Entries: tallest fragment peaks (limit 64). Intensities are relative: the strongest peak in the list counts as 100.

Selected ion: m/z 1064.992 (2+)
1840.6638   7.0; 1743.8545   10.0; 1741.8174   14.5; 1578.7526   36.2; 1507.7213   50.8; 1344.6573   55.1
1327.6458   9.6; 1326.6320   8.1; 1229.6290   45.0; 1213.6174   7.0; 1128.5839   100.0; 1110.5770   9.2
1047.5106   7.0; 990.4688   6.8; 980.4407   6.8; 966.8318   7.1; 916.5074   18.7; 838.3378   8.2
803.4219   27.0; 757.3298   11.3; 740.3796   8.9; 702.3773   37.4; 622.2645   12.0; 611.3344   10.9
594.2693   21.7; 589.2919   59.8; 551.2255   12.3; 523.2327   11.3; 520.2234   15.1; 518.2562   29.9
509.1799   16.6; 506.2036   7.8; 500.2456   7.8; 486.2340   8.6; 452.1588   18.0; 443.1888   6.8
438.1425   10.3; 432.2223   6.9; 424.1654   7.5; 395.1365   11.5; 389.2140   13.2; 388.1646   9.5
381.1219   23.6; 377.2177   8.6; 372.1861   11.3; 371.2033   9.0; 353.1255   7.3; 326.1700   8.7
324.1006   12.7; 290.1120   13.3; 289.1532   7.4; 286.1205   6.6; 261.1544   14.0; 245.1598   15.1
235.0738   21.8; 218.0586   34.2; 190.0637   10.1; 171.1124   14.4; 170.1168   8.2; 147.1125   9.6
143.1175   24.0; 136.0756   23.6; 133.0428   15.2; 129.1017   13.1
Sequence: GIGC[Carbamidomethyl]YAYDTPDLTLAEQNK, confident
Modifications: carbamidomethylation on C4; Elemental formula: C92H141N23O33S; Calculated mass: 2127.9783 Da; Protein's organism: Mus musculus; Measured neutral mass: 2127.969 Da; Residues the ladder does not order: G1-I2, G3-C4, P10-D11
Peaks accounted for:
129.1017: y1-H2O
133.0428: imm. C(cam)
136.0756: imm. Y
143.1175: a2
147.1125: y1
171.1124: b2
190.0637: int(GC[Carbamidomethyl]-CO)
218.0586: int(GC[Carbamidomethyl])
261.1544: y2
324.1006: int(C[Carbamidomethyl]Y)
326.1700: int(PDL)
371.2033: y3-H2O
372.1861: y3-NH3
381.1219: int(GC[Carbamidomethyl]Y)
388.1646: b4
389.2140: y3
395.1365: int(C[Carbamidomethyl]YA)
443.1888: int(AEQN)
452.1588: int(GC[Carbamidomethyl]YA)
500.2456: y4-H2O
518.2562: y4
523.2327: a5
551.2255: b5
589.2919: y5
594.2693: a6
611.3344: int(PDLTLA)
622.2645: b6
702.3773: y6
803.4219: y7
916.5074: y8
1110.5770: y10-H2O
1128.5839: y10
1229.6290: y11
1327.6458: y12-NH3
1344.6573: y12
1507.7213: y13
1578.7526: y14
1741.8174: y15

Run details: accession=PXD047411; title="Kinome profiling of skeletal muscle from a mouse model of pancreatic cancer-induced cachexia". Sampled organism(s): Mus musculus. Sample details: strain: C57BL/6J; material: quadriceps muscle; extract: multiplexed kinase inhibitor bead enrichment. Proteolysis: trypsin. The measurements used Q Exactive HF as the mass spectrometer and HCD for fragmentation.